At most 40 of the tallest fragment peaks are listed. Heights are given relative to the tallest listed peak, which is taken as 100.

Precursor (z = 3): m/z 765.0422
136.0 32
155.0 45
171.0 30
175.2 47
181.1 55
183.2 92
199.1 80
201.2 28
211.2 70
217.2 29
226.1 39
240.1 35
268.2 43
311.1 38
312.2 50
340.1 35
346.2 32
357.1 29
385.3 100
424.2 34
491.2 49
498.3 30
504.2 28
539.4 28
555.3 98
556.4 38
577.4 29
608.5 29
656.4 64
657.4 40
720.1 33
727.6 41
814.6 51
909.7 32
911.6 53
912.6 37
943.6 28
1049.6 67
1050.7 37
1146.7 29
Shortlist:
#1 ESLPTFLEGGPSS[Phospho]PSATGLPLR (0.70)
#2 ESLPTFLEGGPS[Phospho]SPSATGLPLR (0.10)
#3 ESLPT[Phospho]FLEGGPSSPSATGLPLR (0.05)
#4 ES[Phospho]LPTFLEGGPSSPSATGLPLR (0.05)
Protein match: Serine/threonine-protein kinase LMTK1 (Aatk, Q80YE4); Observed mass: 2292.105 Da
Ion assignments, taking the likeliest candidate:
- y3, 385.3
- y5, 555.3
- b2-H2O, 199.1
- y6, 656.4
- y9, 911.6
- y8, 814.6
- b3-H2O, 312.2
- y1, 175.2
- y7, 727.6
- y5 iso1, 556.4
- y9 iso1, 912.6
- y4, 498.3
- b2, 217.2
- b12 2+, 608.5

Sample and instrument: Biological source: Mus musculus. Spectra were acquired on Orbitrap Fusion Lumos. Fragment tolerance: 0.5 m/z.